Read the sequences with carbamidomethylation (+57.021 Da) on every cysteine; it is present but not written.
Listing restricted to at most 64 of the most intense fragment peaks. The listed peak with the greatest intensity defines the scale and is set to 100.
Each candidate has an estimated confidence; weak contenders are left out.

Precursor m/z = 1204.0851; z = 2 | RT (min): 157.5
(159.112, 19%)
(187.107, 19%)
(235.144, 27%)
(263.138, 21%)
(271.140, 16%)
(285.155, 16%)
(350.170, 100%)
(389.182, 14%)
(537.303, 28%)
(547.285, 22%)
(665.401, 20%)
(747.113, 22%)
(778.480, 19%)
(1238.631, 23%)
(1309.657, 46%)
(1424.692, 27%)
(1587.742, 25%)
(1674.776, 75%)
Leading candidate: SVYVGNLSYDATDEDLKTAFAK - 0.90
Formula: C107H163N25O38; Precursor mass error: -1.4 ppm; Explained intensity: 89%; Backbone bonds with an ion: 10 of 21; Observed mass: 2406.156 Da; Stretches of unproven order: S1-V2, V4-L7, T12-D15, T18-K22
Assigned peaks:
(159.112, 19%) a2
(187.107, 19%) b2
(235.144, 27%) int(VY-CO)
(263.138, 21%) int(VY)
(271.140, 16%) int(VGN)
(285.155, 16%) int(GNL)
(350.170, 100%) b3
(389.182, 14%) unassigned
(537.303, 28%) y5
(547.285, 22%) unassigned
(665.401, 20%) y6
(747.113, 22%) unassigned
(778.480, 19%) y7
(1238.631, 23%) y11
(1309.657, 46%) y12
(1424.692, 27%) y13
(1587.742, 25%) y14
(1674.776, 75%) y15

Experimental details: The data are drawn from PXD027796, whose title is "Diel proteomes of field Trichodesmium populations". Sample conditions: organism: Trichodesmium; material: colonies of mixed morphology; setting: open ocean surface, subtropical Atlantic; extract: SDS protein extract, tryptic digest. Protease used: trypsin. Measured on Q Exactive HF.